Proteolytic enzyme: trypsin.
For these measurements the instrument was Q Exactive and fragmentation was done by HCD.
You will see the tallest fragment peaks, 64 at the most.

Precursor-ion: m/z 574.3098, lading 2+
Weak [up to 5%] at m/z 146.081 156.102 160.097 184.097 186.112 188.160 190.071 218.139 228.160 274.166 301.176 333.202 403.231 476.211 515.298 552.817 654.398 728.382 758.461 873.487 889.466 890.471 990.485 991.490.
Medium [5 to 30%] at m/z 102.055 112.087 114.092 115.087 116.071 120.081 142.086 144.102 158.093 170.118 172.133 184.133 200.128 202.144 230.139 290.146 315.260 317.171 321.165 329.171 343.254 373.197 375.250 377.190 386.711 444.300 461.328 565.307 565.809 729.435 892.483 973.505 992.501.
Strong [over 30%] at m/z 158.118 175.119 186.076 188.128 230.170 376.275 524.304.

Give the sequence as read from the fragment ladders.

Neutral mass 1146.605 Da (precursor m/z 574.3098, 2+).

y ladder, starting at 19.018 for water plus a proton, read from the C-terminus:
y1 175.119: +156.101 = R
y2 290.146: +115.027 = D
y ion 476.211: +186.065 = a gap (could be W, or A + D, or E + G, in either order)
Subtract the last y ion from the whole peptide (MH+): 671.40 = residues not identified by this step

b series, N-terminal residue first, counted from a proton (1.007):
b1 343.254: +342.247 = L/I with the terminal +229.16
b2 444.300: +101.046 = T
b4 729.435: +285.135 = a gap (could be E + R, or V + W, in either order)
b6 973.505: +244.070 = a gap (could be D + E, or M(+15.99) + P, in either order)
Taking water and the last b ion from MH+ leaves 156.10 = R

Joining the ladders at b 444.300 and y 476.211: 228.11 = a gap (could be D + L/I, or E + V, or M + P, in either order)
Joining the ladders at b 729.435 and y 476.211: 57.03 = G
Joining the ladders at b 729.435 and y 290.146: 129.04 = E

So far the sequence reads [TMT6plex]-LT[228.11]GEDR, with masses in place of the unread parts. Read L as L or I.

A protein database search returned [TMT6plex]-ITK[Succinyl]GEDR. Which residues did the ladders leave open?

K[Succinyl] weighs 228.111, for the gap of 228.11.
Calculated mass 1146.608 Da; observed 1146.605 Da.

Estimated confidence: 90%
Peak annotations: 102.055 [imm(E)], 112.087 [imm(R-NH3)], 158.093 [y1-NH3], 175.119 [y1], 230.170 [whole tag], 290.146 [y2], 315.260 [a1], 343.254 [b1], 444.300 [b2], 476.211 [y4], 565.307 [p-H2O++], 654.398 [b3-H2O], 729.435 [b4], 973.505 [b6]